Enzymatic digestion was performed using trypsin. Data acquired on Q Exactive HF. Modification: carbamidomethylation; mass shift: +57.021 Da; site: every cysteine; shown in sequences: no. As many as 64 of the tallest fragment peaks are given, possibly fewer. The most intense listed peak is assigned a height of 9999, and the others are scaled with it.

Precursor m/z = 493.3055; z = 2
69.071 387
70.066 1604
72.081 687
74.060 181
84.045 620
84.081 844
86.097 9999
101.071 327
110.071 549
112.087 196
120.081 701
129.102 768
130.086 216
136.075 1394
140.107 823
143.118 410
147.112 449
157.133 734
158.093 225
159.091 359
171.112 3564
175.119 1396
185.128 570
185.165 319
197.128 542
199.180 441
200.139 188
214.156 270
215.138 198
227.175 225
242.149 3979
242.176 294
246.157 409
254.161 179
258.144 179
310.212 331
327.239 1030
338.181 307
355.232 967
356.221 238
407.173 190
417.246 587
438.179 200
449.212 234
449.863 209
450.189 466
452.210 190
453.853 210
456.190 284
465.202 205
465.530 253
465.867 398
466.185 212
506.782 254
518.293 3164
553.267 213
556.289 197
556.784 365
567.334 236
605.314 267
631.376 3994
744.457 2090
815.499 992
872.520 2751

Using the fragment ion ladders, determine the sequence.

For precursor m/z 493.3055 and charge 2+: neutral mass 984.596 Da.

y series from the C-terminal end, starting value H2O + H+ (19.018):
y1 175.119: +156.101 = R
y3 417.246: +242.127 = perhaps E + L/I, or K + N (order unknown)
y4 518.293: +101.047 = T
y5 631.376: +113.083 = L/I
y6 744.457: +113.081 = L/I
y7 815.499: +71.042 = A
y8 872.520: +57.021 = G
Beyond the last y ion, up to the whole peptide (MH+): 113.08 = L/I

b fragments, read from the N-terminus, starting with one proton (1.007):
b2 171.112: +170.105 = perhaps A + V, or G + L/I (order unknown)
b3 242.149: +71.037 = A
b4 355.232: +113.083 = L/I

Putting the steps together: LGALLT<gap 242.127>R. This is not a full sequence. L is written for L/I.

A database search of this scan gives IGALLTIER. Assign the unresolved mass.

- IE: calculated 242.127, observed 242.127
Its calculated mass is 984.597 Da, and the precursor gives 984.596.

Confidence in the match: near certain, 99%
Fragment annotation:
imm(T): 74.060
imm(E-H2O): 84.045
imm(L/I): 86.097
imm(R-NH3): 112.087
a2: 143.118
int(AL-CO): 157.133
y1-NH3: 158.093
b2: 171.112
y1: 175.119
int(AL): 185.128
int(LT-H2O): 197.128
int(LL-CO): 199.180
a3: 214.156
int(LT): 215.138
int(LL): 227.175
b3: 242.149
a4: 327.239
b4: 355.232
y3: 417.246
y4: 518.293
y5: 631.376
y6: 744.457
y7: 815.499
y8: 872.520